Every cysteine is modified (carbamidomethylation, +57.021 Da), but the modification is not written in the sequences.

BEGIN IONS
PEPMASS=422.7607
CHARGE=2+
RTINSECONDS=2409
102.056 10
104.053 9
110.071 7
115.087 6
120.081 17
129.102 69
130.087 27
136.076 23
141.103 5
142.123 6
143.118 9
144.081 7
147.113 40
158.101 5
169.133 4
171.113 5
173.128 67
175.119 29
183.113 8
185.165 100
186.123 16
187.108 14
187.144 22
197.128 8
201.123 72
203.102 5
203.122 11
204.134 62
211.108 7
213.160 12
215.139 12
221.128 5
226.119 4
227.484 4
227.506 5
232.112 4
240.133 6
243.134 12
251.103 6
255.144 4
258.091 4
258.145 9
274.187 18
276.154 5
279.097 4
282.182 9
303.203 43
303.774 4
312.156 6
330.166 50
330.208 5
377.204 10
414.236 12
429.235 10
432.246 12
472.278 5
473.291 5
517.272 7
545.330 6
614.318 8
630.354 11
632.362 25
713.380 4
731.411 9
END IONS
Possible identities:
1. LVSLEVGK (firm, 99%)
PTMs: none
Elemental formula: C38H69N9O12
Backbone bonds with an ion: 6 of 7
From protein: aldehyde dehydrogenase (NAD(+)) (Aldh7A1, Q8SXQ1)
Protein positions: 129-136
Observed mass: 843.507 Da
Residues the ladder does not order: L1-V2
Assignments: E immonium 102.06, y1-H2O 129.10, y1-NH3 130.09, y1 147.11, a2 185.17, y2-H2O 186.12, y2-NH3 187.11, y2 204.13, b2 213.16, b3-H2O 282.18, y3 303.20, int(SLE-H2O) 312.16, int(SLE) 330.17, y4-H2O 414.24, int(VSLE) 429.24, y4 432.25, y5 545.33, y6 632.36

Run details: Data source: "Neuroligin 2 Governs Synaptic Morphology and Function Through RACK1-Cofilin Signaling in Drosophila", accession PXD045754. Sample from Drosophila melanogaster. Enzymatic digestion was performed using trypsin. The mass spectrometer used was Q Exactive, with HCD as the fragmentation method.